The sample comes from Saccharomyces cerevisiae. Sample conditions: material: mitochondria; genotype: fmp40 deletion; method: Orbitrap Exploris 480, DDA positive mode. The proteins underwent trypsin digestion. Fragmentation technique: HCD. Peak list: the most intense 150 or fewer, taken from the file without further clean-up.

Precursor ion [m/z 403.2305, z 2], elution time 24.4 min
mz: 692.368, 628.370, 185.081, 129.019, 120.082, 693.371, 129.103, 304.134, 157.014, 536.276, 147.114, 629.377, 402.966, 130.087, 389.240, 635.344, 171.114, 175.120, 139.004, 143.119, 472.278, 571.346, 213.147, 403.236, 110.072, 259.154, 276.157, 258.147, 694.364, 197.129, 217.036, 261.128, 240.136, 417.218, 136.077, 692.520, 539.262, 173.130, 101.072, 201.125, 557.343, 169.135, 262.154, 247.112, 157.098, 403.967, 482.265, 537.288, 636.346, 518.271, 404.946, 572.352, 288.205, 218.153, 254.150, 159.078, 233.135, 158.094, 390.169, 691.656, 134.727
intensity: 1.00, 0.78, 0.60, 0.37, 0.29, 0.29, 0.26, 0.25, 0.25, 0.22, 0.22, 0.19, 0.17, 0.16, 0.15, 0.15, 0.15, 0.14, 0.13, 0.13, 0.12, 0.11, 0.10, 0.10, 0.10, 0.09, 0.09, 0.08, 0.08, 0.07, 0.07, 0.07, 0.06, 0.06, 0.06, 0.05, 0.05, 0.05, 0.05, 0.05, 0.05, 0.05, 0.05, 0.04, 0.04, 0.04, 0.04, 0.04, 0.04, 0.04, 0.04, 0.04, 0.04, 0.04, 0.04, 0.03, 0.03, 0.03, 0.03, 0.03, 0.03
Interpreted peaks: 147.11: y(1), 276.16: y(2), 389.24: y(3), 536.28: y(4), 635.34: y(5), 692.37: y(6), 171.11: b(2), 417.22: b(4), 129.10: y(1)-H2O, 130.09: y(1)-NH3, 258.15: y(2)-H2O, 472.28: y(4)-CH4SO, 518.27: y(4)-H2O, 571.35: y(5)-CH4SO, 628.37: y(6)-CH4SO, 143.12: a(2), 304.13: internal GVM[+15.9949], 390.17: internal M[+15.9949]LE, 572.35: y(5)-CH4SO isotope, 629.38: y(6)-CH4SO isotope, 636.35: y(5) isotope, 693.37: y(6) isotope
Best hit: LGVM[+15.9949]LEK (confidence 0.99)
Mods: oxidation on M4; Chemical formula: C35H64N8O11S; Calculated monoisotopic mass: 804.4415 Da; Matched intensity: 55%; Backbone bonds with an ion: 6 of 6; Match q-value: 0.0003; Protein match: ATP-dependent clpX-like chaperone, mitochondrial (MCX1, P38323); Position in protein: 495-501; Precursor neutral mass: 804.446 Da; Order not fixed by the main ion series: none